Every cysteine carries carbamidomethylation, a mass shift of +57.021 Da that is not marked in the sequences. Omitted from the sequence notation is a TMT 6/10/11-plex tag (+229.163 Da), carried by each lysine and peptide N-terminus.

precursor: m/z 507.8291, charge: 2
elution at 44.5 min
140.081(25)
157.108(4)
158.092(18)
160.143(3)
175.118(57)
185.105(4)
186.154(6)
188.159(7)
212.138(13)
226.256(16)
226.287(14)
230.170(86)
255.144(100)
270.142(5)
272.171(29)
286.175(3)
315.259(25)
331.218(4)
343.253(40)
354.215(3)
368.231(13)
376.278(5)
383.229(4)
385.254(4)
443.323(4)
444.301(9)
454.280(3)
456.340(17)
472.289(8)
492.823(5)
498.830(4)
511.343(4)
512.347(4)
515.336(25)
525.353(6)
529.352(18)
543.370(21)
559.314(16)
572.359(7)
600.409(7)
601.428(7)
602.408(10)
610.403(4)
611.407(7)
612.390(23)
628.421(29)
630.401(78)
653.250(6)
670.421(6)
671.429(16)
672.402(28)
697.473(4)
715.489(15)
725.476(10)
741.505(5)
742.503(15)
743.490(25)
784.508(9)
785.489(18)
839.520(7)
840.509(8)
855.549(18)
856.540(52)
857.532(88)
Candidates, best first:
1) LLSSLPR (confidence 0.80)
2) LISSLPR (confidence 0.15)
These differ only by I and L, which have the same mass.
Fragment ions under the best match: y2-NH3 (255.144), cleaved tag (230.170), b4 (630.401), y1 (175.118), b1 (343.253), y2 (272.171), y6 (672.402), b5 (743.490), a1 (315.259), b4-H2O (612.390), b3 (543.370), y1-NH3 (158.092), b2 (456.340), y5 (559.314), a5 (715.489), y3-NH3 (368.231), a4 (602.408), b5-H2O (725.476), y4 (472.289), b3-H2O (525.353), y1-H2O (157.108), y3 (385.254), y4-H2O (454.280)

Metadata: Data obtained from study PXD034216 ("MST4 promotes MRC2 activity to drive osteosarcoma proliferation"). Sample: Homo sapiens. Experimental condition: strain: SaOS-2; material: osteosarcoma cells; tmt mix: MST4 overexpression and empty vector control, three replicates each. Proteolysis was carried out with trypsin. Tandem mass spectra were obtained on Orbitrap Fusion by means of HCD fragmentation.